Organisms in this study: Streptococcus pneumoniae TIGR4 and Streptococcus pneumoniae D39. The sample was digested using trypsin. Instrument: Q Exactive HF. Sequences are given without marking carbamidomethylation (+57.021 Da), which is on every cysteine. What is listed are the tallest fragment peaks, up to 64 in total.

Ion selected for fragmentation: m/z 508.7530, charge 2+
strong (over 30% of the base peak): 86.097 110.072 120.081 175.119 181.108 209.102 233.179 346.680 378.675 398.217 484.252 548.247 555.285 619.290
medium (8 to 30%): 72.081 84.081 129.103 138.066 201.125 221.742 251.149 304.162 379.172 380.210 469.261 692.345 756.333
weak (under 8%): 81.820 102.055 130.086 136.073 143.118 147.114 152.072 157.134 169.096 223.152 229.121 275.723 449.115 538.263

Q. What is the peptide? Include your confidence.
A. FLHAPM[Oxidation]ER
Certainty: 99%
Close rivals: none in contention

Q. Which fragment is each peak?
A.
ion	m/z
y1	175.119
y2	304.162
y4	548.247
y5	619.290
y6	756.333
y6^2+	378.675
b3	398.217
b4	469.261
y4-64	484.252
y5-64	555.285
y6-64	692.345
b3-18	380.210
internal AP	169.096
internal HA-28	181.108
internal HA	209.102
internal LH	251.149
immonium L/I	86.097
immonium E	102.055
immonium H	110.072
immonium F	120.081

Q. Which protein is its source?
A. Aminopeptidase PepS (pepS, A0A0H2ZQA9, Streptococcus pneumoniae), residues 71 to 78.

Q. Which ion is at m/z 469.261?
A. The annotation at m/z 469.261 is b4, which stands for the first 4 residues (FLHA), charge 1+.

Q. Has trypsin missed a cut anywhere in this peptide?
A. None were missed.